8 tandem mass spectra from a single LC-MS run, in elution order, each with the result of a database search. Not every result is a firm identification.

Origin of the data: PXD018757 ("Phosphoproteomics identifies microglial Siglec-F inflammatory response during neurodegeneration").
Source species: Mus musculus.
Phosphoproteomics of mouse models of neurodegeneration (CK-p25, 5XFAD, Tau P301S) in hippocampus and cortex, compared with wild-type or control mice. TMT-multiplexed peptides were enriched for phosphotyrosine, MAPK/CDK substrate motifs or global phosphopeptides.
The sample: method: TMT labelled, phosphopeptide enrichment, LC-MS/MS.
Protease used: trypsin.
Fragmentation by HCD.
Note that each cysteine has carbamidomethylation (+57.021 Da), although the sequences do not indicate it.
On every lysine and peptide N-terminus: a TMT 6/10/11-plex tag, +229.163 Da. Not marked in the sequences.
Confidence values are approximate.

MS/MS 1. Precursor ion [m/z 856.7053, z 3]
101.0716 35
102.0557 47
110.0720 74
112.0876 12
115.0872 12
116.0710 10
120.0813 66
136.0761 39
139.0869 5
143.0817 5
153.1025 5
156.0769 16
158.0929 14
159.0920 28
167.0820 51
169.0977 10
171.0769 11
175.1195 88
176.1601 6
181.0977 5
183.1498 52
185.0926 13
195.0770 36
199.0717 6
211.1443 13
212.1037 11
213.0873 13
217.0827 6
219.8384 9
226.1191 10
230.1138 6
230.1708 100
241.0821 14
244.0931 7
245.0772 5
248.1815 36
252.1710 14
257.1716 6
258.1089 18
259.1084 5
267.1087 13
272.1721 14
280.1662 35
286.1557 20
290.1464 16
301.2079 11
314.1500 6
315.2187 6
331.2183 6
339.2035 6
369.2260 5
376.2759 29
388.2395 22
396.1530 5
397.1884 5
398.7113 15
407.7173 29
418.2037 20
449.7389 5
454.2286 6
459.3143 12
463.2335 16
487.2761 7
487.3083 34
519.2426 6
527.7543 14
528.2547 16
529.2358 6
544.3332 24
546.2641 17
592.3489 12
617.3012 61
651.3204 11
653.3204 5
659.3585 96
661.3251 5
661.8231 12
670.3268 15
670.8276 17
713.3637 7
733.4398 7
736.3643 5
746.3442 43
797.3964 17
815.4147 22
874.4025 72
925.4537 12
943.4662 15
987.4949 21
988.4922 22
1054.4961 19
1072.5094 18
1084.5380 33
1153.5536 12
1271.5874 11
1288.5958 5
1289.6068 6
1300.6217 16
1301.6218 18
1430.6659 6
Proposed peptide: ASVGDS[Phospho]SQEFS[Phospho]PIQEAQQDR (0.65); else ASVGDSS[Phospho]QEFS[Phospho]PIQEAQQDR (0.30)
Localization is not certain.
Measured neutral mass: 2567.094 Da
Interpreted peaks, taking the likeliest candidate: y1 (175.1195) | y2 (290.1464) | y3 (418.2037) | y4 (546.2641) | y5 (617.3012) | y6 (746.3442) | y7 (874.4025) | y8 (987.4949) | y9 (1084.5380) | b1 (301.2079) | b2 (388.2395) | b3 (487.3083) | b4 (544.3332) | b5 (659.3585) | y1-NH3 (158.0929) | y4-H2O (528.2547) | y4-NH3 (529.2358) | y10-H3PO4 (1153.5536) | y11-H3PO4 (1300.6217) | b7-H3PO4 (815.4147) | b8-H3PO4 (943.4662) | b9-H3PO4 (1072.5094) | a3 (459.3143) | int PIQ (339.2035) | immonium Q (101.0716) | immonium E (102.0557) | immonium R-NH3 (112.0876) | immonium F (120.0813) | cleaved tag (230.1708) | y8 13C (988.4922) | y11-H3PO4 13C (1301.6218)

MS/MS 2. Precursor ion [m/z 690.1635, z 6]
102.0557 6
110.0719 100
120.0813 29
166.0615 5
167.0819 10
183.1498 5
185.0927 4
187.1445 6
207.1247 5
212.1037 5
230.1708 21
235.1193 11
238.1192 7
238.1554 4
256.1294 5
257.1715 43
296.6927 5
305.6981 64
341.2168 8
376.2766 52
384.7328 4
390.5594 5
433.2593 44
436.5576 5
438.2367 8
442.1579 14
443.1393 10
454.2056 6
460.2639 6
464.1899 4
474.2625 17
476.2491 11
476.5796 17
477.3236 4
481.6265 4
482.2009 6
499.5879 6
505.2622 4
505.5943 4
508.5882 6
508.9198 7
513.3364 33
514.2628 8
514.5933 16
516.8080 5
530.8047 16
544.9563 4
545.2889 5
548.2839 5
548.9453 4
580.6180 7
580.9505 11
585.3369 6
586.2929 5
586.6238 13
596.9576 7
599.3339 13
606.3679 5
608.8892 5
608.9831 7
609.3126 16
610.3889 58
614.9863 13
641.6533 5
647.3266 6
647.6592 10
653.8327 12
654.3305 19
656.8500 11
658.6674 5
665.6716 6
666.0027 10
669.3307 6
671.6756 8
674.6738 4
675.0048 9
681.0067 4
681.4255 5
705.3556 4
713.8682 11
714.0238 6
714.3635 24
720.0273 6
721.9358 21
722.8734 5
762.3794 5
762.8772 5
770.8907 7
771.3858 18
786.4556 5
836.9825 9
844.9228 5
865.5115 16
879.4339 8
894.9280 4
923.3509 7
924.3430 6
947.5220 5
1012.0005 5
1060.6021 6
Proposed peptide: FRTPSELHNDNFS[Phospho]LS[Phospho]TIAEGSHPNDDPSAPHK (0.25); else FRTPSELHNDNFSLS[Phospho]T[Phospho]IAEGSHPNDDPSAPHK (0.15); else FRTPSELHNDNFSLS[Phospho]TIAEGS[Phospho]HPNDDPSAPHK (0.15); else FRTPSELHNDNFS[Phospho]LST[Phospho]IAEGSHPNDDPSAPHK (0.10)
Localization is not certain.
Measured neutral mass: 4134.937 Da
Interpreted peaks, taking the likeliest candidate: y1 (376.2766) | y2 (513.3364) | y2(2+) (257.1715) | y3 (610.3889) | y3(2+) (305.6981) | y4 (681.4255) | y4(2+) (341.2168) | y5(2+) (384.7328) | y6 (865.5115) | y6(2+) (433.2593) | y8(2+) (548.2839) | y10(2+) (653.8327) | b6 (947.5220) | b6(2+) (474.2625) | b7 (1060.6021) | b7(2+) (530.8047) | b8(2+) (599.3339) | b10(2+) (713.8682) | b10(3+) (476.2491) | b11(2+) (770.8907) | b11(3+) (514.2628) | b10-NH3(2+) (705.3556) | b11-NH3(2+) (762.3794) | int PS-H2O (167.0819) | int PS (185.0927) | int HP-CO (207.1247) | int PN (212.1037) | int HP (235.1193) | int PSA-H2O (238.1192) | int PSA (256.1294) | int PNDD (442.1579) | int HPND (464.1899) | immonium E (102.0557) | immonium H (110.0719) | immonium F (120.0813) | cleaved tag (230.1708) | b10(3+) 13C (476.5796) | y10(2+) 13C (654.3305) | b11-NH3(2+) 13C (762.8772)

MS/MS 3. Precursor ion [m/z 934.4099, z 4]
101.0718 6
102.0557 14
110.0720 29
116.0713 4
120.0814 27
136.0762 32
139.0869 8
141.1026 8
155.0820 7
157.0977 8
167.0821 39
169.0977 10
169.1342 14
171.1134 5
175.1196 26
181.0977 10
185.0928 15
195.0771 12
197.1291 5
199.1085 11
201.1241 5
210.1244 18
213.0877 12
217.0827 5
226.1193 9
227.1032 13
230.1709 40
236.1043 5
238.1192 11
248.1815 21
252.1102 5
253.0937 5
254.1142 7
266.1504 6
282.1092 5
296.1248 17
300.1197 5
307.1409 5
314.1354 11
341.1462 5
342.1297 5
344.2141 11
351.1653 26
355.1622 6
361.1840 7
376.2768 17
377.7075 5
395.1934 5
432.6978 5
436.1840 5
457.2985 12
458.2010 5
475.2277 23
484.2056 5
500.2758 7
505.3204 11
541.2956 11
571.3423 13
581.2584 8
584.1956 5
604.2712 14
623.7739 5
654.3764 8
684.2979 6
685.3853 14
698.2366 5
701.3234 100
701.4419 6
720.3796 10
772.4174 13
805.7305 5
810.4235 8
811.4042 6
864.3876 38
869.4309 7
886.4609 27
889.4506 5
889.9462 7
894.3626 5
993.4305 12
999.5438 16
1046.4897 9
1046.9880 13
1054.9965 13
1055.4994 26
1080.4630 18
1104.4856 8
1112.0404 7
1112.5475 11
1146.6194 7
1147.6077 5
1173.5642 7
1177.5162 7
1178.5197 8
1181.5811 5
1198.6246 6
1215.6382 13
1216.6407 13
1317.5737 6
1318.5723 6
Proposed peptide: NLNNSNLFS[Phospho]PVNHDSEDLAS[Phospho]PSEYPENGER (0.90); else NLNNSNLFSPVNHDS[Phospho]EDLAS[Phospho]PSEYPENGER (0.05)
Localization is not certain.
Measured neutral mass: 3733.610 Da
Interpreted peaks, taking the likeliest candidate: y1 (175.1196) | y3 (361.1840) | y3(2+) (181.0977) | y4 (475.2277) | y4(2+) (238.1192) | y5 (604.2712) | y6 (701.3234) | y6(2+) (351.1653) | y7 (864.3876) | y7(2+) (432.6978) | y8 (993.4305) | y9 (1080.4630) | y10 (1177.5162) | b1 (344.2141) | b2 (457.2985) | b3 (571.3423) | b4 (685.3853) | b5 (772.4174) | b6 (886.4609) | b7 (999.5438) | b8 (1146.6194) | y4-NH3 (458.2010) | y6-NH3 (684.2979) | y11-H3PO4(2+) (623.7739) | y12-H3PO4 (1317.5737) | b6-NH3 (869.4309) | b9-H3PO4 (1215.6382) | b14-H3PO4(2+) (889.4506) | b17-H3PO4(2+) (1054.9965) | int PS-CO (157.0977) | int PS-H2O (167.0821) | int PV-CO (169.1342) | int PS (185.0928) | int PV (197.1291) | int PE-CO (199.1085) | int SE (217.0827) | int PE (227.1032) | int NH (252.1102) | int HD (253.0937) | int PSE-H2O (296.1248) | int PSE (314.1354) | int PEN (341.1462) | immonium E (102.0557) | immonium H (110.0720) | immonium F (120.0814) | immonium Y (136.0762) | cleaved tag (230.1709) | b14-H3PO4(2+) 13C (889.9462) | b17-H3PO4(2+) 13C (1055.4994) | y10 13C (1178.5197) | b9-H3PO4 13C (1216.6407) | y12-H3PO4 13C (1318.5723)

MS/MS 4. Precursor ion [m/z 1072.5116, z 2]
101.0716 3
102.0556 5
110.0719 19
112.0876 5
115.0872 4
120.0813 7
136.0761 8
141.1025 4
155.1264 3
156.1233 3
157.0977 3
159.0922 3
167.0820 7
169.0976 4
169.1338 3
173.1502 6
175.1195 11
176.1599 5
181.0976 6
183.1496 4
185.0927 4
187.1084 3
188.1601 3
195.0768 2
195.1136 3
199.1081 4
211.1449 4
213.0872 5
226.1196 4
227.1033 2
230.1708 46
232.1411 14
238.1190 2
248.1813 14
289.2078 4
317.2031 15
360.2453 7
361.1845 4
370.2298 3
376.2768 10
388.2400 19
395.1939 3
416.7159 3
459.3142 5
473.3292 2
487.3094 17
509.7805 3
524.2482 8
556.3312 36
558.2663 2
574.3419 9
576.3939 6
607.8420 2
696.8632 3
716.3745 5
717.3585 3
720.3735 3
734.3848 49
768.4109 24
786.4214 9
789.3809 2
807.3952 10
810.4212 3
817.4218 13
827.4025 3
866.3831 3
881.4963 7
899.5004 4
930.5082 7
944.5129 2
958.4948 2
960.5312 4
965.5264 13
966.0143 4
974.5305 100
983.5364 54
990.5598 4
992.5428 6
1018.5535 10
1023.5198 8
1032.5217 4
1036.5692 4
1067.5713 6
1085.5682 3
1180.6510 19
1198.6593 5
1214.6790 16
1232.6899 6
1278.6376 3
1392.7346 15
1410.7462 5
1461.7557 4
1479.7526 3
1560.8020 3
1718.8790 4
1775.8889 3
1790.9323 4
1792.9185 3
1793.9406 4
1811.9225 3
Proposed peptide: SAVS[Phospho]PDLHIT[Phospho]PIYEGR (0.99)
Measured neutral mass: 2143.009 Da
Interpreted peaks: y1 (175.1195) | y2 (232.1411) | y3 (361.1845) | y4 (524.2482) | y6 (734.3848) | y10 (1278.6376) | b1 (317.2031) | b2 (388.2400) | b3 (487.3094) | b6 (866.3831) | y6-H2O (716.3745) | y6-NH3 (717.3585) | y7-H3PO4 (817.4218) | y8-H3PO4 (930.5082) | y9-H3PO4 (1067.5713) | y10-H3PO4 (1180.6510) | y12-H3PO4 (1392.7346) | y12-H3PO4(2+) (696.8632) | b2-H2O (370.2298) | b4-H3PO4 (556.3312) | b6-H3PO4 (768.4109) | b7-H3PO4 (881.4963) | b8-H3PO4 (1018.5535) | b8-H3PO4(2+) (509.7805) | a1 (289.2078) | a2 (360.2453) | a3 (459.3142) | p-H3PO4(2+) (1023.5198) | int PI-CO (183.1496) | int PD-CO (185.0927) | int PI (211.1449) | int PD (213.0872) | immonium E (102.0556) | immonium H (110.0719) | immonium R-NH3 (112.0876) | immonium Y (136.0761) | cleaved tag (230.1708)

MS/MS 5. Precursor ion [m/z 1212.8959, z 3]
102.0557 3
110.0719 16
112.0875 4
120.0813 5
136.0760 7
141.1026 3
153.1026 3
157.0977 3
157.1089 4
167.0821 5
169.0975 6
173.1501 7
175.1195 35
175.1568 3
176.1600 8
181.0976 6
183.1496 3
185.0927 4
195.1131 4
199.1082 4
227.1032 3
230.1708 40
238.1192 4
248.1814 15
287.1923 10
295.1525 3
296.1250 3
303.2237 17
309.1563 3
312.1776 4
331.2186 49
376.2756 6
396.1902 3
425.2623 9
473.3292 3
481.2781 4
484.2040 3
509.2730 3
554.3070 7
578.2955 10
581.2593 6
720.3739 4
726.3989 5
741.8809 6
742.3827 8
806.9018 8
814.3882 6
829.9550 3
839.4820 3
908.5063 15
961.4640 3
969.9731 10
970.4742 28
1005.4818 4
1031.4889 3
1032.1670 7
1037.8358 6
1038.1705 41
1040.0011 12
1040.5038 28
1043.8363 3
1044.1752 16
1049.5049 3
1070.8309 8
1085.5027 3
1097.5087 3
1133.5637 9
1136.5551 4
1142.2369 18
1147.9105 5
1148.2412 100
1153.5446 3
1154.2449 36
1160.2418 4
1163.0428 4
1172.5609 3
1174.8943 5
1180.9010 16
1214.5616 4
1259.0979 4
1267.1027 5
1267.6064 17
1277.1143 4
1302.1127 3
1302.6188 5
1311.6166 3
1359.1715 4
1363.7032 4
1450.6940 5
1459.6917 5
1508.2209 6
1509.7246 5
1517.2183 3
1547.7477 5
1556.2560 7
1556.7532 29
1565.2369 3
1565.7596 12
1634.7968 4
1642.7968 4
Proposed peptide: TPPSNLS[Phospho]PIEDAS[Phospho]PTEELRQAAEMEELHR (0.98)
Measured neutral mass: 3635.666 Da
Interpreted peaks: y1 (175.1195) | y2 (312.1776) | y3 (425.2623) | y4 (554.3070) | y6 (814.3882) | y9 (1085.5027) | y12(2+) (741.8809) | y16(2+) (969.9731) | b1 (331.2186) | b5 (726.3989) | b6 (839.4820) | y1-H2O (157.1089) | y2-NH3 (295.1525) | y16-NH3(2+) (961.4640) | y18-H3PO4(2+) (1040.0011) | y19-H3PO4(2+) (1097.5087) | y22-H3PO4(2+) (1267.1027) | b7-H3PO4 (908.5063) | a1 (303.2237) | int PPSN (396.1902) | int PPSNL (509.2730) | immonium E (102.0557) | immonium H (110.0719) | immonium R-NH3 (112.0875) | cleaved tag (230.1708) | y12(2+) 13C (742.3827) | y18-H3PO4(2+) 13C (1040.5038)

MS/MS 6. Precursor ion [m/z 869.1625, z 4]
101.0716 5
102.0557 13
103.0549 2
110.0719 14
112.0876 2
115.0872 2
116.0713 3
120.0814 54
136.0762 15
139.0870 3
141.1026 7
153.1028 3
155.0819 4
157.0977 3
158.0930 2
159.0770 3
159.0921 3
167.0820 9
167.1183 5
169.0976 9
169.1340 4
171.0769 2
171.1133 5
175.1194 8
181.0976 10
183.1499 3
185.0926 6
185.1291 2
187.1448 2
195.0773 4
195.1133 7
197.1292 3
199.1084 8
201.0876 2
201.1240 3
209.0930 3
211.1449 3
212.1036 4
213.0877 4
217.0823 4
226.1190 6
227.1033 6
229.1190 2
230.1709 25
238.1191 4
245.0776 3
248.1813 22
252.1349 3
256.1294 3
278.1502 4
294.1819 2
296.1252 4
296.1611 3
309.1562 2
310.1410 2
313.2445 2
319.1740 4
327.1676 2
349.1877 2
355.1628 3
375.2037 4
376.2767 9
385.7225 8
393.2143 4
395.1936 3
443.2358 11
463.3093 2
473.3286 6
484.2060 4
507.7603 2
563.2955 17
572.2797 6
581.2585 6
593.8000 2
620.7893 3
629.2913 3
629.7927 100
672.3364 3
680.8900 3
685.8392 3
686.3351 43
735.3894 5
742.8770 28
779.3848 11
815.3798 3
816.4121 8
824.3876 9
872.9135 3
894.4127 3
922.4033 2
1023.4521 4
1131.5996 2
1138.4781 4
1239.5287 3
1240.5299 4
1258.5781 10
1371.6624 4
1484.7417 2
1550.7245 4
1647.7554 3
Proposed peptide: RTPADDEEDILFPPPTLTDEDFS[Phospho]PFGSR (0.99)
Measured neutral mass: 3472.621 Da
Interpreted peaks: y1 (175.1194) | y3 (319.1740) | y5 (563.2955) | b5(2+) (385.7225) | b6(2+) (443.2358) | b7(2+) (507.7603) | b8(2+) (572.2797) | b9 (1258.5781) | b9(2+) (629.7927) | b10 (1371.6624) | b10(2+) (686.3351) | b11 (1484.7417) | b11(2+) (742.8770) | b12(2+) (816.4121) | y1-NH3 (158.0930) | y7-H3PO4 (779.3848) | y8-H3PO4 (894.4127) | y9-H3PO4 (1023.4521) | y10-H3PO4 (1138.4781) | y11-H3PO4 (1239.5287) | y14-H3PO4 (1550.7245) | y15-H3PO4 (1647.7554) | y15-H3PO4(2+) (824.3876) | y16-H3PO4(2+) (872.9135) | b9-H2O(2+) (620.7893) | int PA-CO (141.1026) | int PP-CO (167.1183) | int PA (169.0976) | int TP-CO (171.1133) | int TP-H2O (181.0976) | int PP (195.1133) | int TP (199.1084) | int DI-CO (201.1240) | int TD (217.0823) | int DI (229.1190) | int DE (245.0776) | int PPT-H2O (278.1502) | int PPT (296.1611) | int PPPT (393.2143) | immonium E (102.0557) | immonium R-NH3 (112.0876) | immonium F (120.0814) | cleaved tag (230.1709) | y11-H3PO4 13C (1240.5299)

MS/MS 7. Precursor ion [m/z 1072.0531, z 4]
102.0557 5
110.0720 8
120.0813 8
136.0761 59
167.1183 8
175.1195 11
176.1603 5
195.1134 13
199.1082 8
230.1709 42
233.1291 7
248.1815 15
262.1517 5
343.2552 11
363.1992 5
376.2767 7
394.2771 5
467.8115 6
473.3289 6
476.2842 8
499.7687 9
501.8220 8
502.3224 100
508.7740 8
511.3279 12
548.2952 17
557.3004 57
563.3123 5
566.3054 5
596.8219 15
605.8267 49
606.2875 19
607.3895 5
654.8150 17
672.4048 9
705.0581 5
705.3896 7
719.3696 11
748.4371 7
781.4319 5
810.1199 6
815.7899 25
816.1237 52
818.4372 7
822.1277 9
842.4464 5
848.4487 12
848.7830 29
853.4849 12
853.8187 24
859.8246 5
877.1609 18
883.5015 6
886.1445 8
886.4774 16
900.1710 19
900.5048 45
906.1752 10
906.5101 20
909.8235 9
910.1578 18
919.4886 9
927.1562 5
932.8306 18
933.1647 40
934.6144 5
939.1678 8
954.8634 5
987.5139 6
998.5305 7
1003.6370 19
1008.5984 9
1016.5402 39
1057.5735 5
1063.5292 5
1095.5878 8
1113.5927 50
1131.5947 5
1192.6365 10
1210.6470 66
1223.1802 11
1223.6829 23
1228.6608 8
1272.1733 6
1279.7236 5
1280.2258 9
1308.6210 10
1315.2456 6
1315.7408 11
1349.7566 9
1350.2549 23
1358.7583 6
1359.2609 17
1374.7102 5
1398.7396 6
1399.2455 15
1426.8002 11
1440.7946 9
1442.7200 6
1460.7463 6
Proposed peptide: ISKFS[Phospho]PIEEAKDVESDLASYPPPTVSS[Phospho]SLTSR (0.45); else ISKFS[Phospho]PIEEAKDVESDLASYPPPTVS[Phospho]SSLTSR (0.45); else ISKFS[Phospho]PIEEAKDVESDLASYPPPTVSSS[Phospho]LTSR (0.05)
Localization is not certain.
Measured neutral mass: 4284.183 Da
Interpreted peaks, taking the likeliest candidate: y1 (175.1195) | y2 (262.1517) | y3 (363.1992) | y4 (476.2842) | y5 (563.3123) | y11(2+) (606.2875) | y12 (1308.6210) | y12(2+) (654.8150) | b1 (343.2552) | b3(2+) (394.2771) | b4 (934.6144) | b4(2+) (467.8115) | b8 (1440.7946) | b12(3+) (705.0581) | b16(2+) (1272.1733) | b16(3+) (848.4487) | b17(3+) (886.1445) | b18(3+) (909.8235) | y7-H3PO4 (719.3696) | y8-H3PO4 (818.4372) | y9-H3PO4 (919.4886) | y10-H3PO4 (1016.5402) | y10-H3PO4(2+) (508.7740) | y11-H3PO4 (1113.5927) | y11-H3PO4(2+) (557.3004) | y12-H3PO4 (1210.6470) | y12-H3PO4(2+) (605.8267) | y14-H3PO4 (1460.7463) | b5-H3PO4 (1003.6370) | b5-H3PO4(2+) (502.3224) | b7-H3PO4(2+) (607.3895) | b16-H3PO4(2+) (1223.1802) | b17-H3PO4(2+) (1279.7236) | b18-H3PO4(2+) (1315.2456) | b19-H3PO4(2+) (1358.7583) | b19-H2O(2+) (1398.7396) | b19-NH3(2+) (1399.2455) | int PP-CO (167.1183) | int PP (195.1134) | int PT (199.1082) | immonium E (102.0557) | immonium F (120.0813) | immonium Y (136.0761) | cleaved tag (230.1709) | b12(3+) 13C (705.3896) | b16(3+) 13C (848.7830) | b17(3+) 13C (886.4774) | b18(3+) 13C (910.1578) | b16-H3PO4(2+) 13C (1223.6829) | b17-H3PO4(2+) 13C (1280.2258) | b18-H3PO4(2+) 13C (1315.7408) | b19-H3PO4(2+) 13C (1359.2609)

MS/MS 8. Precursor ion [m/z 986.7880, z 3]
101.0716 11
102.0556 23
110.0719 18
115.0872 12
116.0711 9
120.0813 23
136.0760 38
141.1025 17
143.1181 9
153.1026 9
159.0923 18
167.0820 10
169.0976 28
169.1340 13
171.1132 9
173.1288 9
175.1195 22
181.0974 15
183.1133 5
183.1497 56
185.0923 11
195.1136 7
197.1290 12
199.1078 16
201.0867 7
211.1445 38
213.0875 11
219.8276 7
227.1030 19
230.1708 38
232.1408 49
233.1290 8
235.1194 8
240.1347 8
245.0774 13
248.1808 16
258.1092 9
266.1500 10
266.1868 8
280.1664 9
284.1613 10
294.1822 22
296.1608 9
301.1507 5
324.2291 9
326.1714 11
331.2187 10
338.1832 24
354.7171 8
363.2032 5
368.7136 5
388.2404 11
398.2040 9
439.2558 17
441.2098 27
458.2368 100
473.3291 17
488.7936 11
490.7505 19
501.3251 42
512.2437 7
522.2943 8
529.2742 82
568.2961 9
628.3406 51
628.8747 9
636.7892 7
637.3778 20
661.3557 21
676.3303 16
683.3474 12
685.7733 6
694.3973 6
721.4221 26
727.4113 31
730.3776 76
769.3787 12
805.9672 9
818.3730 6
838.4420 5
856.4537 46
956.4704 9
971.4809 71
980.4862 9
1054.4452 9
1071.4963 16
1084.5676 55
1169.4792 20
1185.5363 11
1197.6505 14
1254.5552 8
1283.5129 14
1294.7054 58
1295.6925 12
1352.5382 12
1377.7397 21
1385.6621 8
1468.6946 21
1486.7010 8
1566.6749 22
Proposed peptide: TGLCS[Phospho]PEDNSLT[Phospho]PLLDEVVAPEGR (0.99)
Measured neutral mass: 2957.342 Da
Interpreted peaks: y1 (175.1195) | y2 (232.1408) | y3(2+) (181.0974) | y4 (458.2368) | y5 (529.2742) | y6 (628.3406) | y7 (727.4113) | y8 (856.4537) | y9 (971.4809) | y10 (1084.5676) | y11 (1197.6505) | y12 (1294.7054) | b1 (331.2187) | b2 (388.2404) | b3 (501.3251) | b4 (661.3557) | b7 (1054.4452) | b8 (1169.4792) | b9 (1283.5129) | y4-NH3 (441.2098) | y5-NH3 (512.2437) | y8-H2O (838.4420) | y13-H3PO4 (1377.7397) | b5-H3PO4 (730.3776) | b7-H3PO4 (956.4704) | b8-H3PO4 (1071.4963) | b9-H3PO4 (1185.5363) | b10-H2O (1352.5382) | b11-H3PO4 (1385.6621) | b12-H3PO4 (1566.6749) | a3 (473.3291) | int AP-CO (141.1025) | int GL-CO (143.1181) | int AP (169.0976) | int GL (171.1132) | int PL-CO (183.1497) | int PE-CO (199.1078) | int PL (211.1445) | int PE (227.1030) | int ED (245.0774) | int PLL (324.2291) | int PLLD (439.2558) | int PLLDE (568.2961) | immonium E (102.0556) | cleaved tag (230.1708)